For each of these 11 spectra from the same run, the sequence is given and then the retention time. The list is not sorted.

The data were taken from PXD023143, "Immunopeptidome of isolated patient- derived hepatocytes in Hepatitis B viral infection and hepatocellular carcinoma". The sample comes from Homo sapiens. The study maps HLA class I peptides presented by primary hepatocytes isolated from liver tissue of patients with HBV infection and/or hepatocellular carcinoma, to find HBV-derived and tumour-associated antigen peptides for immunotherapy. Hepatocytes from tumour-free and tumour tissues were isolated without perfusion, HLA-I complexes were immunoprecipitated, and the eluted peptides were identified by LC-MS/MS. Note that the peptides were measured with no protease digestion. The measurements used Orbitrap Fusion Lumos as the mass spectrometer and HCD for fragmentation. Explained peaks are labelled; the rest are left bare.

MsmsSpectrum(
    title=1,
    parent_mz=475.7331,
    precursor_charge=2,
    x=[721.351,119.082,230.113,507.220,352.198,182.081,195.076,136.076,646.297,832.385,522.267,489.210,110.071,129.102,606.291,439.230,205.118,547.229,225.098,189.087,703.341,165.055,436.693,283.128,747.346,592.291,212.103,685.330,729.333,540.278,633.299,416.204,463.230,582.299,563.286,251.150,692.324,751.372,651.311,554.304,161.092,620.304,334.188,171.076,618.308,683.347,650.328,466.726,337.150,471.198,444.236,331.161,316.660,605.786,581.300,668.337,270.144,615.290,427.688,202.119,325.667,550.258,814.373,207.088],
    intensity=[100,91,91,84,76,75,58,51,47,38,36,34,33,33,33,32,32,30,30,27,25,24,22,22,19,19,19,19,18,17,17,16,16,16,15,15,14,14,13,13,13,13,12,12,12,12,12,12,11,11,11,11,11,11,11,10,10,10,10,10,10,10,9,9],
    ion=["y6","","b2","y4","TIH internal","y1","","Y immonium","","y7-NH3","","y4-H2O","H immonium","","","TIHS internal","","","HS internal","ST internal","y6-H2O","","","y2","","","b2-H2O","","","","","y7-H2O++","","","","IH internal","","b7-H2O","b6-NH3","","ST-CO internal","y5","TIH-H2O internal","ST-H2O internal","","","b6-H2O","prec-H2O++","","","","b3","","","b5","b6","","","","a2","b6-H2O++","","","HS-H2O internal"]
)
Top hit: TQTIHSTY
Conf.: 0.99
Also possible: none found
RT (min): 34.2

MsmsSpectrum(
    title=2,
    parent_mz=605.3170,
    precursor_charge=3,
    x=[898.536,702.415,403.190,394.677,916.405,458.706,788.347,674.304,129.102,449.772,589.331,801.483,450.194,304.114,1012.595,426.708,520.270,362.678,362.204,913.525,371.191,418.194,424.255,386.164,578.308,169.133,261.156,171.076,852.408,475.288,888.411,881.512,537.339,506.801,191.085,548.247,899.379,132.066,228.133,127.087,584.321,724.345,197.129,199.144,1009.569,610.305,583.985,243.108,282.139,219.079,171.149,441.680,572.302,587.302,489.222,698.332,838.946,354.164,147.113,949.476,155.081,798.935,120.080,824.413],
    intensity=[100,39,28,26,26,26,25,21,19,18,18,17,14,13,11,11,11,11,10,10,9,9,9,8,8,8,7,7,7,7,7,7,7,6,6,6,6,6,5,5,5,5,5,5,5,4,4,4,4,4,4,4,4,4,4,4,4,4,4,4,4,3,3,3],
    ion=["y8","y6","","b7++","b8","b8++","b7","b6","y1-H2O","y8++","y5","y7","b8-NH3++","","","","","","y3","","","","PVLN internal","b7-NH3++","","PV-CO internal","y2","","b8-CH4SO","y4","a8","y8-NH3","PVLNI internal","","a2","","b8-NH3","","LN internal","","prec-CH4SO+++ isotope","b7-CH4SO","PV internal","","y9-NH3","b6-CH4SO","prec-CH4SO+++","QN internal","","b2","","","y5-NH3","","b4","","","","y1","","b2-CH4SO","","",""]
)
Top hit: M(ox)ANRGQNQPVLNITNK
Conf.: 0.99
Also possible: none found
RT (min): 44.0

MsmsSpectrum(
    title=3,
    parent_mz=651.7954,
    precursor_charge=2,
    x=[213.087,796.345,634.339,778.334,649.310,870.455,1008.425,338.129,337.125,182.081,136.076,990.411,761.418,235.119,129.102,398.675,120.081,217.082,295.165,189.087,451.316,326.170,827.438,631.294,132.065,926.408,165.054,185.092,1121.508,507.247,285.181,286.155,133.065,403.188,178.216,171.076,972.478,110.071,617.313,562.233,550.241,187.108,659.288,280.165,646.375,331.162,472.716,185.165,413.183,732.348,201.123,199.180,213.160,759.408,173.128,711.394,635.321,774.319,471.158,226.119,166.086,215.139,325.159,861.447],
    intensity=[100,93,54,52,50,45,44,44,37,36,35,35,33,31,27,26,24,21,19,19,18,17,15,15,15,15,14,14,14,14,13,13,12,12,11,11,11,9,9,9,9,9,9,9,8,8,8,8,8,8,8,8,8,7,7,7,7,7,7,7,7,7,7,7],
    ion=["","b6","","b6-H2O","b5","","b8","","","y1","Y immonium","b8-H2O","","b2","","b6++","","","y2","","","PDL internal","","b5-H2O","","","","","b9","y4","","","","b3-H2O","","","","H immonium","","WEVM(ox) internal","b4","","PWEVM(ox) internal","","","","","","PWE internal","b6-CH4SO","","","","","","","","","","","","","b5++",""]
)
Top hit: HPWEVM(ox)PDLY
Conf.: 0.99
Also possible: none found
RT (min): 72.2

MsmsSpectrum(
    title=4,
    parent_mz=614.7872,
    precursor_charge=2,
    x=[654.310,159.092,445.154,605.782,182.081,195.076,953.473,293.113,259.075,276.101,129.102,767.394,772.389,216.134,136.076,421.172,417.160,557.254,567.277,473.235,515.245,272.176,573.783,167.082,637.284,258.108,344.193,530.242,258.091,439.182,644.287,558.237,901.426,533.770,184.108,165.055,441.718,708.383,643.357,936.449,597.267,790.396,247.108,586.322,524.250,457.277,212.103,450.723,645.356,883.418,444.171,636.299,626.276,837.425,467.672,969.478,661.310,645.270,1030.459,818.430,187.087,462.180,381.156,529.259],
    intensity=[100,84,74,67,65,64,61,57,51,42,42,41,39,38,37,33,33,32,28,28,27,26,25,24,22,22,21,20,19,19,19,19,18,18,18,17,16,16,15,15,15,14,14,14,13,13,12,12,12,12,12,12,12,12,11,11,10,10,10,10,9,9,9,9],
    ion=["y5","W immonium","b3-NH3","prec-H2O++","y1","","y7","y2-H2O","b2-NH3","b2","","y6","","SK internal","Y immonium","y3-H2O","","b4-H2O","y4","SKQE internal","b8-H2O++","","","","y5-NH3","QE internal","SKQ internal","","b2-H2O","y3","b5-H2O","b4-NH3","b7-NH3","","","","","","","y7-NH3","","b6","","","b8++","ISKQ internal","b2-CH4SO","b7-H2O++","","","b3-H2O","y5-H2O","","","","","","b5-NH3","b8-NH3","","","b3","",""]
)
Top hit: QM(ox)WISKQEY
Conf.: 0.99
Also possible: none found
RT (min): 52.1

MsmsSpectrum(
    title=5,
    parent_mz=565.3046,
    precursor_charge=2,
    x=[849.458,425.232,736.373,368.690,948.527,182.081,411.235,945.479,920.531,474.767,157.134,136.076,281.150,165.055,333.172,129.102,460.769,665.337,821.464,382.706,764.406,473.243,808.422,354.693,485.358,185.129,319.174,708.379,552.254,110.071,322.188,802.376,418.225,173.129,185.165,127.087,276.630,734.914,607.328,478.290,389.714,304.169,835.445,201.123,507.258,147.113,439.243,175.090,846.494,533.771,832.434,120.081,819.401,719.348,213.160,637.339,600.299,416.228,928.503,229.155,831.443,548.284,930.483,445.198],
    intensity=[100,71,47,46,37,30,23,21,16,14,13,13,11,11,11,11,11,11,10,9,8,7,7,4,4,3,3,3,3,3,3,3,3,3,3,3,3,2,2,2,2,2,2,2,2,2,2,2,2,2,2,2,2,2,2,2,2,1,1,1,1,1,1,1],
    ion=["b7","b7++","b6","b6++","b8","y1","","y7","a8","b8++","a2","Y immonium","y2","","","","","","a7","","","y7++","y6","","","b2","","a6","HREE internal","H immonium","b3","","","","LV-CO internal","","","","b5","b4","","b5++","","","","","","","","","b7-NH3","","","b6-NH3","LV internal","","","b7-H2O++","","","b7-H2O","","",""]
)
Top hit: AIHREELVY
Conf.: 0.99
Also possible: none found
RT (min): 46.0

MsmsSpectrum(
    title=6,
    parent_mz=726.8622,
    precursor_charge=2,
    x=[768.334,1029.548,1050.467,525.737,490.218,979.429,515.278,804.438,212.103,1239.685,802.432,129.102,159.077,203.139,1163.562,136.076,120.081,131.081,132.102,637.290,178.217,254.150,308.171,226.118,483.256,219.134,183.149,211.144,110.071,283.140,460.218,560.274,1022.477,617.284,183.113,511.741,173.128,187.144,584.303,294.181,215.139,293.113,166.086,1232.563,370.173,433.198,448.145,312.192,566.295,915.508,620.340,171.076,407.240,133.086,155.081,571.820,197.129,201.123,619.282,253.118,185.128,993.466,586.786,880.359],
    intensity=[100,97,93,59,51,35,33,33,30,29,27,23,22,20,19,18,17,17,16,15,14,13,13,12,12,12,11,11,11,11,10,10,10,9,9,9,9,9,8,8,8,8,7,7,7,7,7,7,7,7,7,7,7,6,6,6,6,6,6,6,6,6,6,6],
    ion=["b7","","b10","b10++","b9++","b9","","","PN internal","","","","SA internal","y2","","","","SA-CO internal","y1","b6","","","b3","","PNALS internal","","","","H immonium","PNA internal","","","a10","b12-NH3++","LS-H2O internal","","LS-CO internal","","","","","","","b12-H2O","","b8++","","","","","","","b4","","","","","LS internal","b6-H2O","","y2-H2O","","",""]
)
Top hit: VAHVDDMPNALSAL
Conf.: 0.99
Also possible: none found
Likely co-fragmented peptide: LTPLPQPNRALSF, 2+, precursor 727.41. Ions: 166.086 = y1; 215.139 = b2; 253.118 = y2; 312.192 = b3; 804.438 = y7; 1029.548 = y9; 1239.685 = y11
RT (min): 77.1

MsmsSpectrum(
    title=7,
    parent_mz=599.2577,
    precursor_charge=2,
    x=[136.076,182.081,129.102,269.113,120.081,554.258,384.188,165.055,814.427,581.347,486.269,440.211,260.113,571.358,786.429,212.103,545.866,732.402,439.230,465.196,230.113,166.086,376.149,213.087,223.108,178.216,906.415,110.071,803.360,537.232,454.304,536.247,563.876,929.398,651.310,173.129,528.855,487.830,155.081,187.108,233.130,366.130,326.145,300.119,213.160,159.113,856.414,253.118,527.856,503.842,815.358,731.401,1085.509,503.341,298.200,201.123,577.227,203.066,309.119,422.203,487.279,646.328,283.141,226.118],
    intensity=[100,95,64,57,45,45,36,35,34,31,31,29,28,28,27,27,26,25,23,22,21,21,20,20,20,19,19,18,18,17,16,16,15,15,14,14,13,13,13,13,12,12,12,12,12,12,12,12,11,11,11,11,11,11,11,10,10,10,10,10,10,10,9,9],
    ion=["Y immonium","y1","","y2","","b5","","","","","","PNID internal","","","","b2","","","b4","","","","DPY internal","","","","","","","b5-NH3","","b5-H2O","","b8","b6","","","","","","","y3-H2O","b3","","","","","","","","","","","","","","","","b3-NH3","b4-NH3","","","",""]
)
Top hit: NPNIDPYDSY
Conf.: 0.99
Also possible: none found
RT (min): 63.3

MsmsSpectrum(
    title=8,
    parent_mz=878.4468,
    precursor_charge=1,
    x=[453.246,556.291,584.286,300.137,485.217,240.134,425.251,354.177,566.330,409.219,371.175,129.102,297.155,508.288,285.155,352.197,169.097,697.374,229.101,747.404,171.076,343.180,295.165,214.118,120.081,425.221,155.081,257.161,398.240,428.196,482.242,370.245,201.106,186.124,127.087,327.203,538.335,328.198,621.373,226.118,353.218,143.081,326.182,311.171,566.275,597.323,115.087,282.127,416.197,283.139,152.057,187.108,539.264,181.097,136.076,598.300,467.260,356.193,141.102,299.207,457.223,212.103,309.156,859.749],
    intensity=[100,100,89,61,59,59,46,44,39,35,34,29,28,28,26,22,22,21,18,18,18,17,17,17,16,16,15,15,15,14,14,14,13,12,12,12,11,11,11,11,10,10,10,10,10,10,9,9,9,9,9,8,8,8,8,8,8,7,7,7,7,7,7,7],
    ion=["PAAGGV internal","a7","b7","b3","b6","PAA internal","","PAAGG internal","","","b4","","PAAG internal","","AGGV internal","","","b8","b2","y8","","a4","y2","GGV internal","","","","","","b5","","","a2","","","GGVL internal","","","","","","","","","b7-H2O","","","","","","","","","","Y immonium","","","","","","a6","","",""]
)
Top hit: MPAAGGVLY
Conf.: 0.99
Also possible: none found
RT (min): 69.3

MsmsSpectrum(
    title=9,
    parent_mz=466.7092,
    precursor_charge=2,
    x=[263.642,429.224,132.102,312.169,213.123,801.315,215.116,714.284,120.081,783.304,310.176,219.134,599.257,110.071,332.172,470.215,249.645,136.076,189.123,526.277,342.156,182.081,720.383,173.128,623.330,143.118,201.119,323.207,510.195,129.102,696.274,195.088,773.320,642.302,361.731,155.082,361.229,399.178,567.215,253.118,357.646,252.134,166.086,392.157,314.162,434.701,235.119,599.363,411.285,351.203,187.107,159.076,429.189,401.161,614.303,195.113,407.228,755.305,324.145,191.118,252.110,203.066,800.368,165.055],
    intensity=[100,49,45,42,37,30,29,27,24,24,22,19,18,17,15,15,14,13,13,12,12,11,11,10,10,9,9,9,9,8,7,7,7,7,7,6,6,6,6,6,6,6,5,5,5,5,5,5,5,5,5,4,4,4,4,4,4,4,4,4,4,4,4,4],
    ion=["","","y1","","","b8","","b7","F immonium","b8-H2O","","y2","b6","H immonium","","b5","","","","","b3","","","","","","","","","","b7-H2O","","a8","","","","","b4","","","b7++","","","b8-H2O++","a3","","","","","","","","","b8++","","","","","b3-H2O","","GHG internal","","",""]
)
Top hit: FGHGAEDSL
Conf.: 0.99
Also possible: none found
RT (min): 44.3

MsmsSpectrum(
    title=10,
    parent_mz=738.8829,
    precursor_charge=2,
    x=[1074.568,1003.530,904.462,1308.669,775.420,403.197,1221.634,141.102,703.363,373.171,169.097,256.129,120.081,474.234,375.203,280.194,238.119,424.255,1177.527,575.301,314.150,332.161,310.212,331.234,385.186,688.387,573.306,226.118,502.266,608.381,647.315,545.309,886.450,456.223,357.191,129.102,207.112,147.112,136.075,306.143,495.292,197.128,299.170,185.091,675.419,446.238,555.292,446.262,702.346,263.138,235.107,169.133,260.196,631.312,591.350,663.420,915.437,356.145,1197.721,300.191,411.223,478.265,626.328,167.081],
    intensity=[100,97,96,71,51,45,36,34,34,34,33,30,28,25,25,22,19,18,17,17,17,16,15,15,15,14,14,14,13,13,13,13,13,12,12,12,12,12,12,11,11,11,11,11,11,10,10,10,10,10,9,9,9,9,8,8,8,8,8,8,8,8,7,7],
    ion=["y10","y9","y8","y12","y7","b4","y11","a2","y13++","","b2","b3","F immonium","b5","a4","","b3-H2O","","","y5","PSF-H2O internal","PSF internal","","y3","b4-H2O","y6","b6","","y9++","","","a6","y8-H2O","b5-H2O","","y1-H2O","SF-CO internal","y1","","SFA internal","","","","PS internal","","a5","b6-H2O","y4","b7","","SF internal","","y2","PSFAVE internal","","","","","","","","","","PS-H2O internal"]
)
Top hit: APSFAVESIEDALK
Conf.: 0.99
Also possible: none found
RT (min): 85.8

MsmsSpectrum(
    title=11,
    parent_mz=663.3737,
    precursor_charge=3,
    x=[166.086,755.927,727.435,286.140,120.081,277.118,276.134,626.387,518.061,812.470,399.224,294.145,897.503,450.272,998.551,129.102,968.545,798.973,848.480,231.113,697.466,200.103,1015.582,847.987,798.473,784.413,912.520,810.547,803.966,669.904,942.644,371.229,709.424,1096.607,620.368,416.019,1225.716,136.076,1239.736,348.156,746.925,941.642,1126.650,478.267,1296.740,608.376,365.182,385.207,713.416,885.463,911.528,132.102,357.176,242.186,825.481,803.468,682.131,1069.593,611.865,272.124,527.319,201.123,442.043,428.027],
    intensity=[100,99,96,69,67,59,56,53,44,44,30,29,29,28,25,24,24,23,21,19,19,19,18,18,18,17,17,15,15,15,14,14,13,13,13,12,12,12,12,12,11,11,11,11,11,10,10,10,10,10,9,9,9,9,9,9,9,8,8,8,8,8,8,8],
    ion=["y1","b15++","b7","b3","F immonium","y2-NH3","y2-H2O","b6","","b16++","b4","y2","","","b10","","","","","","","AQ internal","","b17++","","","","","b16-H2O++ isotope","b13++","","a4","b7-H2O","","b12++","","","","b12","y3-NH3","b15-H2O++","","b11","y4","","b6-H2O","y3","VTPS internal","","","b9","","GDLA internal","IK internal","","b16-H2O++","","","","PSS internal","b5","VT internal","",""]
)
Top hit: GDLIKVTPSSKIVGDLAQF
Conf.: 0.99
Also possible: none found
RT (min): 82.0